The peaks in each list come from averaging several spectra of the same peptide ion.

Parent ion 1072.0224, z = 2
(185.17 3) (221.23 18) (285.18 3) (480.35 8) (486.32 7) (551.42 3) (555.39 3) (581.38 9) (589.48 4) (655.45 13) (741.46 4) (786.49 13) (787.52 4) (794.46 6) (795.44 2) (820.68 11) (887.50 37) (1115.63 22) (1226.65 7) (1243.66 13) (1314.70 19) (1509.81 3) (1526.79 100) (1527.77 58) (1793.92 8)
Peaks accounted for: a2 221.23 | b5-H2O 486.32 | a6 589.48 | y6 655.45 | y7 786.49 | y7 13C 787.52 | y15^2+ 820.68 | y8 887.50 | y10 1115.63 | y11-NH3 1226.65 | y11 1243.66 | y12 1314.70 | y14-NH3 1509.81 | y14 1526.79 | y14 13C 1527.77 | y17 1793.92
Top candidate: TFTPGLPDAQDITMEPQGPK - 90%
Modified residues: none
Explained intensity: 89%
Backbone bonds with an ion: 9 of 19
Stretches of unproven order: T1-T3, P4-G5, P7-D8, D11-I12, E15-K20

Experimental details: Species of origin: Zea mays. The technique used to fragment the peptides was HCD. Fragment m/z values are accurate only to about 0.5.